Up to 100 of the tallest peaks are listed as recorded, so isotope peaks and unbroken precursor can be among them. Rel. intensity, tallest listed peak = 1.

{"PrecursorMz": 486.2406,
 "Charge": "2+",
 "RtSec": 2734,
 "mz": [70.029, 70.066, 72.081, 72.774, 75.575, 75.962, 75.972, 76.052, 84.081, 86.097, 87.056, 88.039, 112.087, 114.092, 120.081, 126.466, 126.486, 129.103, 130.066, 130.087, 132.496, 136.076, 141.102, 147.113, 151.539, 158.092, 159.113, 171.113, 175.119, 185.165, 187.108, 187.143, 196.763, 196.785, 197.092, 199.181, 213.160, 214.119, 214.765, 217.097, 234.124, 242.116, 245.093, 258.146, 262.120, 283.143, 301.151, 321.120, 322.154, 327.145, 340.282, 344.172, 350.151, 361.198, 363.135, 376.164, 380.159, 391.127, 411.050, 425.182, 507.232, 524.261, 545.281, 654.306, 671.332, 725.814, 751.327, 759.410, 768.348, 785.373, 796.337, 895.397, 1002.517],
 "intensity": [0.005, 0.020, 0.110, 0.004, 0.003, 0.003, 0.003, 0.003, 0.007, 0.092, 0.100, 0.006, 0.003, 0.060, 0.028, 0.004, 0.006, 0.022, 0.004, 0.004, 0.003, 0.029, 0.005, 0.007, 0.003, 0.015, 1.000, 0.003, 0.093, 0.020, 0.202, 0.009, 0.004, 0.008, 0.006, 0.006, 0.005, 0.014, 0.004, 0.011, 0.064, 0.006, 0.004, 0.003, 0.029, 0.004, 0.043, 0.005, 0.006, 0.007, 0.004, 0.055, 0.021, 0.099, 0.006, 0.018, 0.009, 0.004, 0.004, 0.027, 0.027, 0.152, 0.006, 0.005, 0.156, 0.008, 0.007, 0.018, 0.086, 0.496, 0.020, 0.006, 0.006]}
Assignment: SVNFYWR (very strong)
Mods: none | Elemental formula: C47H62N12O11 | Calculated monoisotopic mass: 970.4661 Da | Precursor mass error: +0.6 ppm | Matched intensity: 86% | Bond coverage: 5 of 6 | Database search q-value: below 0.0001 | Source protein: Phospholipid/glycerol acyltransferase domain-containing protein (SMACR_05137, A0A8S8ZN09) | Residues: 327-333 | Organism: Sordaria macrospora | Observed mass: 970.467 Da | Stretches of unproven order: S1-V2
What each peak is:
immonium V 72.081
immonium N 87.056
immonium R-NH3 112.087
immonium F 120.081
immonium Y 136.076
y1-NH3+ 158.092
a2+ 159.113
y1+ 175.119
b2+ 187.108
VN internal 214.119
NF-CO internal 234.124
NF internal 262.120
b3-H2O+ 283.143
b3+ 301.151
YW-CO internal 322.154
y2-NH3+ 344.172
YW internal 350.151
y2+ 361.198
NFY internal 425.182
y3-NH3+ 507.232
y3+ 524.261
y4-NH3+ 654.306
y4+ 671.332
y5-NH3+ 768.348
y5+ 785.373

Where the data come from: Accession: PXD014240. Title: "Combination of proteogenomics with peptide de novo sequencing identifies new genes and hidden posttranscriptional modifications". Sample species: Sordaria macrospora. Recorded for this sample: strain: R19027 (wild type); genotype: wild type; genome: PRJNA391581; material: mycelium; time: 7 days; medium: BMM liquid medium; method: trypsin digestion, pH 8. Proteins were cut into peptides with trypsin.